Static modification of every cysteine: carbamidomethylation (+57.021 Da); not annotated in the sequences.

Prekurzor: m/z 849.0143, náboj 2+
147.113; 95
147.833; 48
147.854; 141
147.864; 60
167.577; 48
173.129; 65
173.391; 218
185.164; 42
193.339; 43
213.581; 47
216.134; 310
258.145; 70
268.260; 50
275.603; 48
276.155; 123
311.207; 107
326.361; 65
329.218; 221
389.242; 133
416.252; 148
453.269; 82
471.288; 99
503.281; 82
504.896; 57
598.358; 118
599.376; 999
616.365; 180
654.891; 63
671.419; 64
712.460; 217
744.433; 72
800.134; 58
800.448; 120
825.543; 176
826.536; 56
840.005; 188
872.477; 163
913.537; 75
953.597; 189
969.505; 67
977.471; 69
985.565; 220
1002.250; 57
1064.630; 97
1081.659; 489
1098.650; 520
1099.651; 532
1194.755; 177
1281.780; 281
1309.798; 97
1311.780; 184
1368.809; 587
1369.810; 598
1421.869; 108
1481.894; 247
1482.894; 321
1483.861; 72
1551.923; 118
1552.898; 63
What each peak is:
y1+ 147.113
b2+ 216.134
y2-H2O+ 258.145
y2+ 276.155
b3-H2O+ 311.207
b3+ 329.218
y3+ 389.242
b4+ 416.252
internal-PLLE 453.269
b5+ 503.281
b11++ 598.358
y5+ 599.376
b6+ 616.365
b12++ 654.891
y6+ 712.460
y7+ 825.543
parent-H2O++ 840.005
b8+ 872.477
y8+ 953.597
b9+ 985.565
y9-NH3+ 1064.630
y9+ 1081.659
b10+ 1098.650
b10+ 13C 1099.651
y10+ 1194.755
y11+ 1281.780
y12+ 1368.809
y12+ 13C 1369.810
b13+ 1421.869
y13+ 1481.894
y13+ 13C 1482.894
What it could be: {"SKISSIQQLLPLLEK": "99%"}
Chemical formula: C77H137N19O23
Matched intensity: 78%
Cleavages seen: 13 of 14
Protein: Chaperonin GroEL (groEL2, A0A0D8FX83)
Location: 223-237
Measured neutral mass: 1696.014 Da
Termini: one end was not made by the enzyme
Stretches of unproven order: S1-K2

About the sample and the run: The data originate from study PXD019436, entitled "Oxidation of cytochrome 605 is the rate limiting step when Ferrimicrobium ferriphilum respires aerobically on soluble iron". The sample originates from Ferrimicrobium acidiphilum DSM 19497. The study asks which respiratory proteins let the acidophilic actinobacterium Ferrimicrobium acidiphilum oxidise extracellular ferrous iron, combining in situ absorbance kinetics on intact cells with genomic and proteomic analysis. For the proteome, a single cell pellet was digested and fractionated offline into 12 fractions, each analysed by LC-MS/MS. Sample details: run type: fraction series; strain: DSM 19497; material: cells; fraction: basic reverse phase fraction 05. The proteins had been digested by trypsin. The spectra come from Orbitrap Fusion, and fragmentation was by HCD.